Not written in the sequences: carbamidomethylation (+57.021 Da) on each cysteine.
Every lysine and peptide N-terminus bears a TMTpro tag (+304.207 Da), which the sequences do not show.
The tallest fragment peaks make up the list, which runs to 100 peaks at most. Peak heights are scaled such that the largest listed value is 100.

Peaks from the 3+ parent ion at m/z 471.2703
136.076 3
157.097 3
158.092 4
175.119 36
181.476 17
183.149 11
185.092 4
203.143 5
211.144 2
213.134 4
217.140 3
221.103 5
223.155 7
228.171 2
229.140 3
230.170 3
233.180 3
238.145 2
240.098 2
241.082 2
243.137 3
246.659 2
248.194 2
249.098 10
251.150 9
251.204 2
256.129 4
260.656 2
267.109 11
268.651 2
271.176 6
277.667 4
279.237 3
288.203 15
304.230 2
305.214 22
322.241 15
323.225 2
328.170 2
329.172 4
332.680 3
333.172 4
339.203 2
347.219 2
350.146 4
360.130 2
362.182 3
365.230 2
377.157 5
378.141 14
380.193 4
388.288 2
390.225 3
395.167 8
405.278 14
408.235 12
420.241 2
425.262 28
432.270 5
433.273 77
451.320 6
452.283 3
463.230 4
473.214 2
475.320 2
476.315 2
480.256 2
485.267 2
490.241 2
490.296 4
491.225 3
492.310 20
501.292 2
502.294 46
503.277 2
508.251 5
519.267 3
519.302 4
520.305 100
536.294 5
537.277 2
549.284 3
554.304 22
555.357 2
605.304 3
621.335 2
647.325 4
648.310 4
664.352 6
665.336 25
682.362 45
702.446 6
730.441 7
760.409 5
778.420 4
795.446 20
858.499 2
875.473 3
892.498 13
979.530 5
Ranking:
#1 QSPLQEHLR (99%)
Modified residues: only the fixed ones | Formula: C55[13C]7H103N17[15N]2O18 | Monoisotopic mass: 1410.7904 Da | Explained intensity: 77% | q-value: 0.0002 | Taxon: Mus musculus | Measured neutral mass: 1410.789 Da
Peak labels: internal SP-CO at 157.097; y1-NH3 at 158.092; y1 at 175.119; internal PL-CO at 183.149; internal SP at 185.092; internal PL at 211.144; y3 2+ at 213.134; internal HL-CO at 223.155; internal EH-H2O at 249.098; internal HL at 251.150; internal EH at 267.109; y4-H2O 2+ at 268.651; y2-NH3 at 271.176; y2 at 288.203; tag ion at 305.214; y5-H2O 2+ at 332.680; y5-NH3 2+ at 333.172; internal PLQ at 339.203; internal EHL-H2O at 362.182; internal QEH-H2O at 377.157; internal EHL at 380.193; internal QEH at 395.167; a1 at 405.278; y3-NH3 at 408.235; y3 at 425.262; b1 at 433.273; a2 at 492.310; b2-H2O at 502.294; b2-NH3 at 503.277; internal LQEH at 508.251; b2 at 520.305; y4-H2O at 536.294; y4-NH3 at 537.277; y4 at 554.304; internal PLQEH at 605.304; y5-H2O at 664.352; y5-NH3 at 665.336; y5 at 682.362; a4 at 702.446; b4 at 730.441; y6-NH3 at 778.420; y6 at 795.446; b5 at 858.499; y7-NH3 at 875.473; y7 at 892.498; y8 at 979.530

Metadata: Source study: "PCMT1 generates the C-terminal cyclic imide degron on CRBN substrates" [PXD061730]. The study covers Homo sapiens and Mus musculus. Recorded for this sample: run type: fraction series; material: hippocampus; tmt channels: wild type and Crbn knockout mice (4 each); fraction: 4. Peptides were generated by digestion with trypsin. Measured on Orbitrap Eclipse (HCD).